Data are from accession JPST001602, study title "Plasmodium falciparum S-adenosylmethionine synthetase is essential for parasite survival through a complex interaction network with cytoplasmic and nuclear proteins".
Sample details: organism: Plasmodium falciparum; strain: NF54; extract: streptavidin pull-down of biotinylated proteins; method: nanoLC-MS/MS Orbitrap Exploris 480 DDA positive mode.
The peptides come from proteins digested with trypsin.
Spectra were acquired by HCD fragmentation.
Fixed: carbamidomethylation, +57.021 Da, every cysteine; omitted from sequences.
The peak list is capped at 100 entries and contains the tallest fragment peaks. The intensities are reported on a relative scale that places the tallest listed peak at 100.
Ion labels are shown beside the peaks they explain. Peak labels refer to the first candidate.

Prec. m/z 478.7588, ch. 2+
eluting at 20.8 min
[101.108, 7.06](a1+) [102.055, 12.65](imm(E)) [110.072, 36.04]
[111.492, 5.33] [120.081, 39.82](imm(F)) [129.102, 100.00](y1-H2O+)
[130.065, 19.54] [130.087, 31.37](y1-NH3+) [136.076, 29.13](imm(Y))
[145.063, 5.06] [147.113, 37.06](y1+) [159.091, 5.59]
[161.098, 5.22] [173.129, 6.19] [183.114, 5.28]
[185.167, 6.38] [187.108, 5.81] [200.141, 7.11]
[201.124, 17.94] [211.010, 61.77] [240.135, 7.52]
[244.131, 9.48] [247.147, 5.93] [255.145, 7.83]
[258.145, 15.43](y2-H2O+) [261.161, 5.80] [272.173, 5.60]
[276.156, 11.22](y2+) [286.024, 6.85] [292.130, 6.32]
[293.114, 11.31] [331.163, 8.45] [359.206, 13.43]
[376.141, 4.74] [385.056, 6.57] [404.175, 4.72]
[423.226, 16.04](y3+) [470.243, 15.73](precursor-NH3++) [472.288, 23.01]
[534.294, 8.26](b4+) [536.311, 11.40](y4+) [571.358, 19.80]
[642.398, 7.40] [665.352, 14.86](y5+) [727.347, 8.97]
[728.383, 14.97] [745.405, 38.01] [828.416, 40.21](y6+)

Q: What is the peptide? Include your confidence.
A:
#1 KYEIFEK, 90%
#2 KYELFEK, 5%

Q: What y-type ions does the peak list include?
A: y1, y2, y3, y4, y5 and y6.

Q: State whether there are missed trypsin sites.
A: 1: after K1.

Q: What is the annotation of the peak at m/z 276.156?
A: Ion y2+ is the peak at m/z 276.156: the last 2 residues (EK), charge 1+.

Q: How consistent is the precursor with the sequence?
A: Theoretical m/z 478.7580; mass error +1.6 ppm.